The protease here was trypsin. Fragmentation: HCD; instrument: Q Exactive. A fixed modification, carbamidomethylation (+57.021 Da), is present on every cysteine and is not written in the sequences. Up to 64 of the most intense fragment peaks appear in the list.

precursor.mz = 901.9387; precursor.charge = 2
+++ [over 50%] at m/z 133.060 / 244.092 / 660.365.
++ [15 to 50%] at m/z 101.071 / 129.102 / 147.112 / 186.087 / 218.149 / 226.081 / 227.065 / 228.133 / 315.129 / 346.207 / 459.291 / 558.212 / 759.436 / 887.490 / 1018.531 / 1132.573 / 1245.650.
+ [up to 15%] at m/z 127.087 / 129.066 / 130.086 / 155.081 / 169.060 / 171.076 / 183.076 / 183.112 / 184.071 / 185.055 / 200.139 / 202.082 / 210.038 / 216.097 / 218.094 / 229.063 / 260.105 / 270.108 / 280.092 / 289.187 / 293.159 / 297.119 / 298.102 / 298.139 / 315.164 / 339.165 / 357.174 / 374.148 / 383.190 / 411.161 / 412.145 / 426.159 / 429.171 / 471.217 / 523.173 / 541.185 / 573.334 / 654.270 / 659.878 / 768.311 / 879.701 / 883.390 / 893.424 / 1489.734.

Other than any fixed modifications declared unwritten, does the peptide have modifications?
None to report.

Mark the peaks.
101.071 is immonium Q, 129.066 is int. GA, 129.102 is y1-H2O+, 130.086 is y1-NH3+, 147.112 is y1+, 184.071 is int. SN-H2O, 186.087 is int. AN, 200.139 is y2-H2O+, 202.082 is int. SN, 216.097 is a2+, 218.149 is y2+, 226.081 is b2-H2O+, 227.065 is b2-NH3+, 228.133 is int. LN, 244.092 is b2+, 260.105 is int. MQ, 289.187 is y3+, 297.119 is b3-H2O+, 298.102 is b3-NH3+, 315.129 is b3+, 315.164 is int. QVS, 339.165 is int. NEL-H2O, 346.207 is y4+, 357.174 is int. NEL, 374.148 is int. NMQ, 411.161 is b4-H2O+, 412.145 is b4-NH3+, 429.171 is b4+, 459.291 is y5+, 471.217 is int. NELN, 541.185 is b5-NH3+, 558.212 is b5+, 573.334 is y6+, 654.270 is b6-NH3+, 660.365 is y7+, 759.436 is y8+, 768.311 is b7-NH3+, 887.490 is y9+, 893.424 is precursor-NH3++, 1018.531 is y10+, 1132.573 is y11+, 1245.650 is y12+

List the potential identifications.
DQANELNMQVSNLGAAK
Match confidence: 0.99

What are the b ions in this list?
b2, b3, b4 and b5.

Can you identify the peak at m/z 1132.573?
Assignment for m/z 1132.573: y11+, i.e. the last 11 residues (NMQVSNLGAAK), charge 1+.

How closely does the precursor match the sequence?
From the calculated m/z, 901.9387, an error of 0.0 ppm follows.

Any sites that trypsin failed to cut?
No missed sites.